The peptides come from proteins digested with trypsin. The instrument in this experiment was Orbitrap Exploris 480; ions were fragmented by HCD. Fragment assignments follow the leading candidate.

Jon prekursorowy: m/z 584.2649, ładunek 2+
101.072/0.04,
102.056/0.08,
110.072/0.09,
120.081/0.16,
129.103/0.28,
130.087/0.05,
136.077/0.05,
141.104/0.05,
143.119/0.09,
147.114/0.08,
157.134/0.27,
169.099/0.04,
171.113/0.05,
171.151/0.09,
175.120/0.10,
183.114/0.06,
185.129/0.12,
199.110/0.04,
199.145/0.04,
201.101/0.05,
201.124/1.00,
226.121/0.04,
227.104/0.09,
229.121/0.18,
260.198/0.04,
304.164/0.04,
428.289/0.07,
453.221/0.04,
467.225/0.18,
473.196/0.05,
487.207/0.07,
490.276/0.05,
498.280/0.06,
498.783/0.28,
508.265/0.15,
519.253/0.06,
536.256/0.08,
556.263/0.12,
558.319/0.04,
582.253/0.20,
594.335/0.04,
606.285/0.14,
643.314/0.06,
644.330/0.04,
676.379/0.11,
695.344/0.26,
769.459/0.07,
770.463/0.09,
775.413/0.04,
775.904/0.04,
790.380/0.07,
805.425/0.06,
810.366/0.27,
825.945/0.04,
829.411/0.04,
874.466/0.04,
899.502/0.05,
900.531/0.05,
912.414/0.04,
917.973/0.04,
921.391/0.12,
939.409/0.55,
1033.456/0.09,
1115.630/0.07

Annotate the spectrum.
* 102.056 = E immonium
* 136.077 = Y immonium
* 175.120 = y1+
* 201.124 = a2+
* 229.121 = b2+
* 304.164 = y2+
* 467.225 = y3+
* 473.196 = b4+
* 582.253 = y4+
* 695.344 = y5+
* 810.366 = y6+
* 921.391 = y7-H2O+
* 939.409 = y7+

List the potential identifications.
DIEDLDYER (high)

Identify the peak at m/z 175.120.
Ion: y1+. m/z: 175.120. Corresponds to the last residue (R), charge 1+.

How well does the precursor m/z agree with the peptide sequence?
theoretical_mz=584.2619; error=+5.2 ppm.

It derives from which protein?
Methylmalonyl-CoA mutase, N-terminal domain (SAMN02745219_00704, A0A1M6CJN3, Desulfofundulus thermosubterraneus), residues 45 to 53.

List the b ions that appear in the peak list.
b2 and b4.